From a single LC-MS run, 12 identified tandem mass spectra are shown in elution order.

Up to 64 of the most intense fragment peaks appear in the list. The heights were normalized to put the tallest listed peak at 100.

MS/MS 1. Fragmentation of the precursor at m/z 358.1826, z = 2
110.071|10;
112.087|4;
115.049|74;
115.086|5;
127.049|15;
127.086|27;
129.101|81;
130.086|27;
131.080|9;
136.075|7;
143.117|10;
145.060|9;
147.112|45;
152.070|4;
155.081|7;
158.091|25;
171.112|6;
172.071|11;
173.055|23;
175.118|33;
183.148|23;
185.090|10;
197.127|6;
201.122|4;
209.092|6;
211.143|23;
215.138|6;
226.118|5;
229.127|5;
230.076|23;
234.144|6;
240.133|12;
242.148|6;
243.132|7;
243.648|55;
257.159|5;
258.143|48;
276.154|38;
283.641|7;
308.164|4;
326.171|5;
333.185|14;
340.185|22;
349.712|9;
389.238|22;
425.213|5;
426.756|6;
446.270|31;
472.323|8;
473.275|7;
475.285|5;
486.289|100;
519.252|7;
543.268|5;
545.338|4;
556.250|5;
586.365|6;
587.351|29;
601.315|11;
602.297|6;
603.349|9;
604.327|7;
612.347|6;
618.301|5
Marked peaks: {"y1 +K": 147.112, "y2 +E": 276.154, "y3 +L": 389.238, "y4 +P": 486.289, "y4^2": 243.648, "y5 +D": 601.315, "b2 +GG": 115.049, "b3 +D": 230.076, "y1-H2O": 129.101, "y1-NH3": 130.086, "y2-H2O": 258.143, "int(GD-CO)": 145.060, "int(GD)": 173.055, "int(PL-CO)": 183.148, "int(PL)": 211.143, "int(LE-CO)": 215.138, "int(LE)": 243.132, "int(DPL)": 326.171, "int(PLE)": 340.185}
Assignment: GGDPLEK [0.99]
Matched intensity: 60%
Cleavages seen: 5 of 6
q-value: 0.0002
Stretches of unproven order: none

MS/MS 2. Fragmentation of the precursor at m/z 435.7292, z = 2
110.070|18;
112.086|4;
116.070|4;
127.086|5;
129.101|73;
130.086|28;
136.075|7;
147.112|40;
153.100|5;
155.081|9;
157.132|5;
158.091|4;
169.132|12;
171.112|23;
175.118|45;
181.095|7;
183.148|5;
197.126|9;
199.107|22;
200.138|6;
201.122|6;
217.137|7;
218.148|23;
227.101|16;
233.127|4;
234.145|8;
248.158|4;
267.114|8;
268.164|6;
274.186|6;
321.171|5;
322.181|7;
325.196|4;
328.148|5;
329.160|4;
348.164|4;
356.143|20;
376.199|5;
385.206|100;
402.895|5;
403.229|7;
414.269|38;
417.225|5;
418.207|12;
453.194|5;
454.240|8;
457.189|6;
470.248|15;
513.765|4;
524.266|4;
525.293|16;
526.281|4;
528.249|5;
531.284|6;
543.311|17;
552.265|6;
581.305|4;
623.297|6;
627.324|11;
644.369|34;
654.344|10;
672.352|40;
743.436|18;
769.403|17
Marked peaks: {"y1 +K": 147.112, "y2 +A": 218.148, "y4 +PV": 414.269, "y5 +E": 543.311, "y6 +E": 672.352, "y7 +P": 769.403, "y7^2": 385.206, "b2 +TP": 199.107, "b3 +E": 328.148, "b4 +E": 457.189, "y1-H2O": 129.101, "y1-NH3": 130.086, "y2-H2O": 200.138, "y2-NH3": 201.122, "y5-NH3": 526.281, "y6-H2O": 654.344, "y7-H2O^2": 376.199, "b2-H2O": 181.095, "a2": 171.112, "int(PV-CO)": 169.132, "int(PV)": 197.126, "int(PE)": 227.101, "int(PVA)": 268.164, "int(PEE)": 356.143, "int(PEEP)": 453.194, "int(PEEPV)": 552.265, "int(PEEPVA)": 623.297}
Assignment: TPEEPVAK [0.99]
Matched intensity: 63%
Cleavages seen: 6 of 7
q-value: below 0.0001
Stretches of unproven order: P5-V6

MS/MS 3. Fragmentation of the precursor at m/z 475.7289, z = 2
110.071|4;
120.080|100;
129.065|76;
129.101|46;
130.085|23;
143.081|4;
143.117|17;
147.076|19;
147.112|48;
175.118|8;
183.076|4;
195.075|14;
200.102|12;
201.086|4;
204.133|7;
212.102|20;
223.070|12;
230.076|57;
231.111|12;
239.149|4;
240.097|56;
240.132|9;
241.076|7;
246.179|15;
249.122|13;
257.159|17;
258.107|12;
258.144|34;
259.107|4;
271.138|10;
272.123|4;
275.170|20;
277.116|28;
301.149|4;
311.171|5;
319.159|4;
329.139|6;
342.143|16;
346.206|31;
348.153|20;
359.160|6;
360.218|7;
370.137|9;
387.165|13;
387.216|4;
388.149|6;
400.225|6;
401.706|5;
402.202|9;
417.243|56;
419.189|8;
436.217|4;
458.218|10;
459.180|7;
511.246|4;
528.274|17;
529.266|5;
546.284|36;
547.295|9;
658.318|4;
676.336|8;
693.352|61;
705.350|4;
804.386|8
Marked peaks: {"y1 +K": 147.112, "y2 +Q": 275.170, "y3 +A": 346.206, "y4 +A": 417.243, "y5 +E": 546.284, "y6 +F": 693.352, "b2 +EQ": 258.107, "y1-H2O": 129.101, "y1-NH3": 130.085, "y2-H2O": 257.159, "y2-NH3": 258.144, "y5-H2O": 528.274, "y7-NH3": 804.386, "y7-H2O^2": 402.202, "b2-H2O": 240.097, "b3-H2O": 387.165, "b3-NH3": 388.149, "int(AA)": 143.081, "int(EA-H2O)": 183.076, "int(AQ)": 200.102, "int(EA)": 201.086, "int(FE-CO)": 249.122, "int(FE-H2O)": 259.107, "int(AAQ)": 271.138, "int(EAA)": 272.123, "int(FE)": 277.116, "int(FEA)": 348.153, "int(FEAA)": 419.189, "immonium F": 120.080}
Assignment: EQFEAAQK [0.99]
Matched intensity: 63%
Cleavages seen: 6 of 7
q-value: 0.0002
Stretches of unproven order: E1-Q2

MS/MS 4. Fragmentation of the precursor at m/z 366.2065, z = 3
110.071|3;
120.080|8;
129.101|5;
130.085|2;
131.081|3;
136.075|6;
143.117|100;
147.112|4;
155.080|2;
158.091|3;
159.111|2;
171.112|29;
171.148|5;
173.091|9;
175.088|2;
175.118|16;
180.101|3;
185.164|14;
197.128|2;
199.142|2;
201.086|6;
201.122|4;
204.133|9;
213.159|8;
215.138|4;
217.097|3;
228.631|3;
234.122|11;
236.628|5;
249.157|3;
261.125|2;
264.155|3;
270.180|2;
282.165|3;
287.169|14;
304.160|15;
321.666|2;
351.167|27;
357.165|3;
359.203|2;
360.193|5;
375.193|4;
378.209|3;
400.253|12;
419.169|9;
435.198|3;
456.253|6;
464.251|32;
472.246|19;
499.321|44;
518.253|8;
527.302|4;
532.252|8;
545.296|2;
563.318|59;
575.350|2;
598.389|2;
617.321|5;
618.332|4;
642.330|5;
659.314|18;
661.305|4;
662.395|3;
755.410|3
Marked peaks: {"y1 +R": 175.118, "y4 +HSK": 527.302, "y4^2": 264.155, "y5 +D": 642.330, "y5^2": 321.666, "y6 +L": 755.410, "y6^2": 378.209, "y1-NH3": 158.091, "a2": 215.138, "immonium H": 110.071}
Assignment: LEVLDHSKR [0.90]
Matched intensity: 7%
Cleavages seen: 4 of 8
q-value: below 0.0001
Stretches of unproven order: L1-V3, H6-K8

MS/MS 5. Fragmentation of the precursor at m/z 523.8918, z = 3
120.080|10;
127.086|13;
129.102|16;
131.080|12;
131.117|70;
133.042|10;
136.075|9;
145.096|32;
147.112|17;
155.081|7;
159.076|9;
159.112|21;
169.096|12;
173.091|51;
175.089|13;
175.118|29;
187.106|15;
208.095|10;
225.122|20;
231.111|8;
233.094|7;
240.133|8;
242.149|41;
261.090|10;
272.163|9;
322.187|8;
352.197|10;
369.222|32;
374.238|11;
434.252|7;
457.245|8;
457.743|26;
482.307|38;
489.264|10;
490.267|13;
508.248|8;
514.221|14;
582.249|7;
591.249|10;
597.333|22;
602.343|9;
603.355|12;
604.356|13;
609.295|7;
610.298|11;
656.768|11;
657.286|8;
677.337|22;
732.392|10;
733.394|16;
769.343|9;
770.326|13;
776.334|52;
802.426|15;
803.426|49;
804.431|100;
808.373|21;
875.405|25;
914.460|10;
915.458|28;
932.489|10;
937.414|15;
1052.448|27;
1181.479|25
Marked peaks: {"y1 +R": 175.118, "y3 +MK": 434.252, "y5 +NE": 677.337, "y6 +M": 808.373, "y7 +E": 937.414, "y8 +D": 1052.448, "y9 +E": 1181.479, "y9^2": 591.249, "y10^2 +M": 656.768, "b2 +VS": 187.106, "y9-H2O^2": 582.249, "b2-H2O": 169.096, "b3-H2O": 240.133, "a2": 159.112}
Assignment: VSAMEDEMNEMKR [0.99]
Matched intensity: 19%
Cleavages seen: 9 of 12
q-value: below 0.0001
Stretches of unproven order: V1-S2, N9-E10, M11-K12

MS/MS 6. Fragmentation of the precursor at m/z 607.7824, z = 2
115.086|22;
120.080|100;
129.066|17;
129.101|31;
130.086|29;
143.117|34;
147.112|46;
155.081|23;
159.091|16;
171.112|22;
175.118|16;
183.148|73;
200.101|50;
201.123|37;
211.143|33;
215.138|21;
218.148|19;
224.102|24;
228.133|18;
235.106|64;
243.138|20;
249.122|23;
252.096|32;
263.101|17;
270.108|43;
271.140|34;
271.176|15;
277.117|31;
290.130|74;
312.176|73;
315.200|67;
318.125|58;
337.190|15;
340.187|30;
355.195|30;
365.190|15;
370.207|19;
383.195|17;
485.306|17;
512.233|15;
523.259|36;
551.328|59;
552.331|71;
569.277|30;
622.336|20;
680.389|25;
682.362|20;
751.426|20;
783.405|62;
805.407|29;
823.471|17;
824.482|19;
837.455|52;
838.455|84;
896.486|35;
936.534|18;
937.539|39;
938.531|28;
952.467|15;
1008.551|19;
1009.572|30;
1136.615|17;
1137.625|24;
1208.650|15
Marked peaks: {"y1 +K": 147.112, "y2 +A": 218.148, "y8": 805.407, "y9 +F": 952.467, "b2 +DF": 263.101, "y1-H2O": 129.101, "y1-NH3": 130.086, "y2-NH3": 201.123, "a2": 235.106, "immonium F": 120.080}
Assignment: DFFGLDTNSAK [0.90]
Matched intensity: 18%
Cleavages seen: 4 of 10
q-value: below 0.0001
Stretches of unproven order: D1-F2, G4-S9

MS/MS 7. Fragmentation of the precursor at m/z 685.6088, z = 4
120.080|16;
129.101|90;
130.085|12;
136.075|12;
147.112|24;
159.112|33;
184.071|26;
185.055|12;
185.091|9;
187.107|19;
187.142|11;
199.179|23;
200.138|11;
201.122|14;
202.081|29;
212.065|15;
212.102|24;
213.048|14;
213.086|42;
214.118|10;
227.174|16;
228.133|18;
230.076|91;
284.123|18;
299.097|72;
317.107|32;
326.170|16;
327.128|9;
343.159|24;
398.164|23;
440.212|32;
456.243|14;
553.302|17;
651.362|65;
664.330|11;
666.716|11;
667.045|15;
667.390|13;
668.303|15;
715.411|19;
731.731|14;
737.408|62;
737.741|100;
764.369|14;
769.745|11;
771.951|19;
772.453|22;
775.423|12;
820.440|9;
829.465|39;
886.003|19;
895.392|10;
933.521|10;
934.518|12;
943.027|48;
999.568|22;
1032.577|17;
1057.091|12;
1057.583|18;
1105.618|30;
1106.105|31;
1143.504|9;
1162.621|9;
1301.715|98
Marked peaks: {"y1 +K": 147.112, "y5": 664.330, "y6 +R": 820.440, "y7 +L": 933.521, "y8 +V": 1032.577, "y11 +PTA": 1301.715, "y11^2": 651.362, "y12^2 +K": 715.411, "y13^2 +L": 771.951, "y14^2 +D": 829.465, "y15^2 +I": 886.003, "y16^2 +N": 943.027, "y17^2 +I": 999.568, "y17^3": 666.716, "y18^2 +D": 1057.091, "y19^2 +P": 1105.618, "y19^3": 737.408, "y20^2 +N": 1162.621, "y20^3": 775.423, "b2 +ND": 230.076, "b3 +S": 317.107, "y1-H2O": 129.101, "y1-NH3": 130.085, "y16-NH3^2": 934.518, "b2-H2O": 212.065, "b2-NH3": 213.048, "b3-H2O": 299.097, "b4-H2O": 398.164, "a2": 202.081, "int(SV-CO)": 159.112, "int(PD-CO)": 185.091, "int(SV)": 187.107, "int(IN-CO)": 200.138, "int(NP)": 212.102, "int(PD)": 213.086, "int(VN)": 214.118, "int(IN)": 228.133, "int(PDI)": 326.170, "int(NPD)": 327.128, "int(DIN)": 343.159, "int(NPDI)": 440.212, "int(DINI)": 456.243, "immonium Y": 136.075, "y17^3 iso1": 667.045, "y19^3 iso1": 737.741, "y13^2 iso1": 772.453}
Assignment: NDSVNPDINIDLKPTAVLRPYQEK [0.99]
Matched intensity: 82%
Cleavages seen: 17 of 23
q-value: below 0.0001
Stretches of unproven order: N1-D2, P14-A16, P20-E23

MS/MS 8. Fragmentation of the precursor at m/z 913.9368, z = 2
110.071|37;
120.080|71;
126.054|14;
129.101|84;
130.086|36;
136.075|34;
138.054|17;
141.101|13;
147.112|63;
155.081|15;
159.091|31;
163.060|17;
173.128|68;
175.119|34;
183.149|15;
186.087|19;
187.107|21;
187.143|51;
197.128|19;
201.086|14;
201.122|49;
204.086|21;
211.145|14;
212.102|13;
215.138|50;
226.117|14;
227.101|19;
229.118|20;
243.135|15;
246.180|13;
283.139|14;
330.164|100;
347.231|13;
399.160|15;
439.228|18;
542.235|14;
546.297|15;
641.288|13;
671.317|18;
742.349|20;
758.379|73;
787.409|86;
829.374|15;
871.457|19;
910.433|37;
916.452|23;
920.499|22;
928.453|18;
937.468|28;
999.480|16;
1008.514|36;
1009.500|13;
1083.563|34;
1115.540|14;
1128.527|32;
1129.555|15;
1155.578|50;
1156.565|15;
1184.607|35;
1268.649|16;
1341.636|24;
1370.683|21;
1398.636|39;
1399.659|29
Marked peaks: {"y1 +K": 147.112, "y5": 546.297, "y7 +PD": 758.379, "y8 +L": 871.457, "y10 +DE": 1115.540, "y12 +PE": 1341.636, "y12^2": 671.317, "y13 +G": 1398.636, "b2 +TL": 215.138, "b3 +D": 330.164, "y1-H2O": 129.101, "y1-NH3": 130.086, "y2-NH3": 201.122, "b2-H2O": 197.128, "a2": 187.143, "immonium W": 159.091}
Assignment: TLDVGPEDELPDWAAAK [0.99]
Matched intensity: 37%
Cleavages seen: 9 of 16
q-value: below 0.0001
Stretches of unproven order: T1-L2, P6-E7, D8-E9, P11-D12, W13-A16

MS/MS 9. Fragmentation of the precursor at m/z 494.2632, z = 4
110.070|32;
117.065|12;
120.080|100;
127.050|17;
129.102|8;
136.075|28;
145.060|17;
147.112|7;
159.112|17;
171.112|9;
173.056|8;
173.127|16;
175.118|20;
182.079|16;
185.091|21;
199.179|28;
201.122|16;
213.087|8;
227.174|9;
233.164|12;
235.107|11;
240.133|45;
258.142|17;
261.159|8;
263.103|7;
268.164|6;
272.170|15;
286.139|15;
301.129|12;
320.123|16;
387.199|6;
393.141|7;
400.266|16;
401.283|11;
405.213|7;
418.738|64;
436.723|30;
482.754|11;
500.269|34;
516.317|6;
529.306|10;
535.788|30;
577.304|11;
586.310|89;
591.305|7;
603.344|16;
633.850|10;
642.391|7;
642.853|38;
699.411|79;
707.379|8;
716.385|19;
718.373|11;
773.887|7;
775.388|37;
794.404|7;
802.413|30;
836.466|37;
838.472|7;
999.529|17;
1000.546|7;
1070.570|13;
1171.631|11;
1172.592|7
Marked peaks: {"y1 +R": 175.118, "y2 +P": 272.170, "y3 +K": 400.266, "y4 +E": 529.306, "y5 +L": 642.391, "y6 +G": 699.411, "y7 +H": 836.466, "y7^2": 418.738, "y8 +Y": 999.529, "y8^2": 500.269, "y9 +A": 1070.570, "y9^2": 535.788, "y10^2 +T": 586.310, "y11^2 +L": 642.853, "y12^2 +F": 716.385, "y14^2 +GD": 802.413, "b2 +GS": 145.060, "b3 +L": 258.142, "y10-H2O^2": 577.304, "y11-H2O^2": 633.850, "y12-H2O^2": 707.379, "b2-H2O": 127.050, "b3-H2O": 240.133, "a2": 117.065, "int(LG)": 171.112, "int(GD)": 173.056, "int(SL-CO)": 173.127, "int(LL-CO)": 199.179, "int(SL)": 201.122, "int(LL)": 227.174, "int(FL-CO)": 233.164, "int(AY)": 235.107, "int(FL)": 261.159, "int(DF)": 263.103, "int(LGD)": 286.139, "int(YH)": 301.129, "int(GDF)": 320.123, "immonium H": 110.070, "immonium F": 120.080, "immonium Y": 136.075}
Assignment: GSLLGDFLTAYHGLEKPR [0.99]
Matched intensity: 78%
Cleavages seen: 15 of 17
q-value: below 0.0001
Stretches of unproven order: G1-S2, G5-D6

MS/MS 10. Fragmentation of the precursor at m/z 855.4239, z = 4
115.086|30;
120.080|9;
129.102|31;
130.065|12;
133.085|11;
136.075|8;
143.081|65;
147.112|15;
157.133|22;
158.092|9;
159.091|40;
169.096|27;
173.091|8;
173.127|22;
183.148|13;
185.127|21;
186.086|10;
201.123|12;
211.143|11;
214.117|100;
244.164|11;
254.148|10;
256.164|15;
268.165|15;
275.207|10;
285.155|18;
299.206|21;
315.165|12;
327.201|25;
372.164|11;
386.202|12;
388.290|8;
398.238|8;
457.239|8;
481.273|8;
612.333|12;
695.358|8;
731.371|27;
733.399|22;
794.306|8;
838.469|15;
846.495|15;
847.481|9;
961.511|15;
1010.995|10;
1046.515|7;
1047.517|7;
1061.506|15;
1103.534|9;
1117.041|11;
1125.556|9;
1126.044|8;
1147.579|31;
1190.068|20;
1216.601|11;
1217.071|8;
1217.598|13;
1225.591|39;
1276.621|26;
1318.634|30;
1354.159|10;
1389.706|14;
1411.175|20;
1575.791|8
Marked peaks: {"y1 +K": 147.112, "y2 +K": 275.207, "y3 +L": 388.290, "y6 +SEE": 733.399, "y7 +L": 846.495, "y8 +D": 961.511, "y10 +GE": 1147.579, "y11 +E": 1276.621, "y12 +L": 1389.706, "y12^2": 695.358, "y13 +W": 1575.791, "y17^2": 1010.995, "y18^2 +T": 1061.506, "y19^2 +Q": 1125.556, "y20^2 +E": 1190.068, "y21^2 +A": 1225.591, "y22^2 +W": 1318.634, "y23^2 +A": 1354.159, "y24^2 +N": 1411.175, "b2 +AA": 143.081, "b3 +A": 214.117, "b4 +L": 327.201, "b5 +A": 398.238, "y1-H2O": 129.102, "y19-NH3^2": 1117.041, "y21-NH3^2": 1217.071, "a2": 115.086, "a4": 299.206, "int(AL-CO)": 157.133, "int(NA-CO)": 158.092, "int(AT)": 173.091, "int(TV-CO)": 173.127, "int(AL)": 185.127, "int(NA)": 186.086, "int(TV)": 201.123, "int(AAL)": 256.164, "int(VNA)": 285.155, "int(TVN)": 315.165, "int(NAW)": 372.164, "int(ATVN)": 386.202, "immonium W": 159.091}
Assignment: AAALATVNAWAEQTGMKEWLEGEDLSEELKK [0.99]
Matched intensity: 76%
Cleavages seen: 22 of 30
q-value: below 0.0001
Stretches of unproven order: T6-V7, G15-E18, G22-E23, S26-E28

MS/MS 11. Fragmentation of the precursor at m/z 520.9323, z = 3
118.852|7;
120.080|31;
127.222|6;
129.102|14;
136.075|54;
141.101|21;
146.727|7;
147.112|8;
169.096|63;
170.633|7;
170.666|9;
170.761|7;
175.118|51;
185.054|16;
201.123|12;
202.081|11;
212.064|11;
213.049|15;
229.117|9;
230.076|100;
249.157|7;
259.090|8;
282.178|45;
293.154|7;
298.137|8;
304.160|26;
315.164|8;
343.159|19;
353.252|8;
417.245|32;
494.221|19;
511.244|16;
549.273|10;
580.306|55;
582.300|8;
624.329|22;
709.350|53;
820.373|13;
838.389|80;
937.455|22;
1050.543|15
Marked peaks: {"y1 +R": 175.118, "y2 +E": 304.160, "y3 +L": 417.245, "y4 +Y": 580.306, "y5 +E": 709.350, "y6 +E": 838.389, "y7 +V": 937.455, "y8 +L": 1050.543, "b2 +DN": 230.076, "b3 +I": 343.159, "b5 +PA": 511.244, "b6 +L": 624.329, "y6-H2O": 820.373, "b2-H2O": 212.064, "b2-NH3": 213.049, "b5-NH3": 494.221, "a2": 202.081, "a3": 315.164, "int(PA-CO)": 141.101, "int(PA)": 169.096, "int(VE-CO)": 201.123, "int(VE)": 229.117, "int(EE)": 259.090, "int(IPA)": 282.178, "immonium Y": 136.075}
Assignment: DNIPALVEEYLER [0.99]
Matched intensity: 83%
Cleavages seen: 10 of 12
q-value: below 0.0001
Stretches of unproven order: D1-N2, P4-A5

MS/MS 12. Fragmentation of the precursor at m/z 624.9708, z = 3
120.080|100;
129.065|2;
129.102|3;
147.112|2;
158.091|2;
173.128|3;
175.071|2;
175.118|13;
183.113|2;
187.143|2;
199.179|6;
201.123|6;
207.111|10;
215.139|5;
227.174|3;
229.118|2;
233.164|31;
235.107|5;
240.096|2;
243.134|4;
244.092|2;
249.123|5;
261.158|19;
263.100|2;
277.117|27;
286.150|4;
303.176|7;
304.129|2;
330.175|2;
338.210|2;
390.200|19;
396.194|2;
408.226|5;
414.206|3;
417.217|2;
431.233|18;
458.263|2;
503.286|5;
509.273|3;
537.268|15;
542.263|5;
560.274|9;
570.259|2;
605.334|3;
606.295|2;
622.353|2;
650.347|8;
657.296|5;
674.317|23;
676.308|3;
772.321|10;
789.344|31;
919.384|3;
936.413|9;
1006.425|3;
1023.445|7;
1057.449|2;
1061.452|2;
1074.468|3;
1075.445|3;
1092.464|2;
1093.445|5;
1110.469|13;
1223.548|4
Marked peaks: {"y1 +R": 175.118, "y2 +Q": 303.176, "y3 +Q": 431.233, "y4 +E": 560.274, "y5 +N": 674.317, "y6 +D": 789.344, "y7 +F": 936.413, "y8 +S": 1023.445, "y9 +S": 1110.469, "y10 +L": 1223.548, "b2 +FL": 261.158, "b3 +F": 408.226, "b4 +E": 537.268, "b5 +I": 650.347, "y1-NH3": 158.091, "y2-NH3": 286.150, "y3-NH3": 414.206, "y4-H2O": 542.263, "y5-NH3": 657.296, "y6-NH3": 772.321, "y7-NH3": 919.384, "y8-NH3": 1006.425, "y9-H2O": 1092.464, "y9-NH3": 1093.445, "a2": 233.164, "a4": 509.273, "a5": 622.353, "int(LS-CO)": 173.128, "int(SS)": 175.071, "int(LS-H2O)": 183.113, "int(IL-CO)": 199.179, "int(LS)": 201.123, "int(SF-CO)": 207.111, "int(EI-CO)": 215.139, "int(IL)": 227.174, "int(SF)": 235.107, "int(EI)": 243.134, "int(NE)": 244.092, "int(FE-CO)": 249.123, "int(FD)": 263.100, "int(FE)": 277.117, "int(LFE)": 390.200, "int(LFEI)": 503.286, "immonium F": 120.080}
Assignment: FLFEILSSFDNEQQR [0.99]
Matched intensity: 91%
Cleavages seen: 13 of 14
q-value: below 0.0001
Stretches of unproven order: F1-L2

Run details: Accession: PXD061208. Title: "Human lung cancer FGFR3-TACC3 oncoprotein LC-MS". Sample species: Homo sapiens. The study looks for interaction partners that may mediate oncogenesis driven by the FGFR3-TACC3 fusion in lung cancer. FLAG immunoprecipitates from A549 cells expressing FGFR3 or one of two FGFR3-TACC3 fusion variants (FTS, FTL) were analysed by label-free quantitative proteomics. Conditions of this sample: strain: A549; material: cell lysate immunoprecipitate; extract: anti-FLAG immunoprecipitation. Protein cleavage by trypsin. Instrument and fragmentation method: Orbitrap Exploris 480, HCD.